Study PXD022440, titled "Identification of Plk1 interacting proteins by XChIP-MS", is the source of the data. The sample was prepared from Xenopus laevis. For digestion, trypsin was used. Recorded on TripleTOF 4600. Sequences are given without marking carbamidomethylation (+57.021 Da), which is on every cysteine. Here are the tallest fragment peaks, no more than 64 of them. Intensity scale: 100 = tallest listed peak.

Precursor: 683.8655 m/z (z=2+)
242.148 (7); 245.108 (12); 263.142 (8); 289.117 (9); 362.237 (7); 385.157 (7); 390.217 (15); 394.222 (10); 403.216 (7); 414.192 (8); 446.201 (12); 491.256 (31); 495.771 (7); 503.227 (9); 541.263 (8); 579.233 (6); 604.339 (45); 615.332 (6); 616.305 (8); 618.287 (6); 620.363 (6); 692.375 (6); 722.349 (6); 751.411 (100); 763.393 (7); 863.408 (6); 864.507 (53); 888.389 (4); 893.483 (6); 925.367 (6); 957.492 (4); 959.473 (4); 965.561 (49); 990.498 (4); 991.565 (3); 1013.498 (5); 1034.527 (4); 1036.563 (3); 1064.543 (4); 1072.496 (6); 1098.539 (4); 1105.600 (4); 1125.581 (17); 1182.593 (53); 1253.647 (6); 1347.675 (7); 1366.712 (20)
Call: LAGCTLFITGASR (firm)
PTMs: only the fixed ones
Molecular formula: C59H99N17O18S
Calculated mass: 1365.7075 Da
Intensity explained: 60%
Bonds covered: 9 of 12
Protein: Hydroxysteroid dehydrogenase-like protein 2 (hsdl2, Q6PAY8)
Location: 8-20
Order not shown by the fragments: C4-T5, A11-R13
Annotation:
242.148 (7) (b_3); 245.108 (12) (?); 263.142 (8) (?); 289.117 (9) (?); 362.237 (7) (?); 385.157 (7) (?); 390.217 (15) (y_4); 394.222 (10) (?); 403.216 (7) (?); 414.192 (8) (?); 446.201 (12) (?); 491.256 (31) (y_5); 495.771 (7) (?); 503.227 (9) (b_5); 541.263 (8) (?); 579.233 (6) (?); 604.339 (45) (y_6); 615.332 (6) (?); 616.305 (8) (b_6); 618.287 (6) (?); 620.363 (6) (?); 692.375 (6) (?); 722.349 (6) (?); 751.411 (100) (y_7); 763.393 (7) (b_7); 863.408 (6) (?); 864.507 (53) (y_8); 888.389 (4) (?); 893.483 (6) (?); 925.367 (6) (?); 957.492 (4) (?); 959.473 (4) (?); 965.561 (49) (?); 990.498 (4) (?); 991.565 (3) (?); 1013.498 (5) (?); 1034.527 (4) (b_10); 1036.563 (3) (?); 1064.543 (4) (?); 1072.496 (6) (?); 1098.539 (4) (?); 1105.600 (4) (?); 1125.581 (17) (y_10); 1182.593 (53) (y_11); 1253.647 (6) (y_12); 1347.675 (7) (?); 1366.712 (20) (precursor)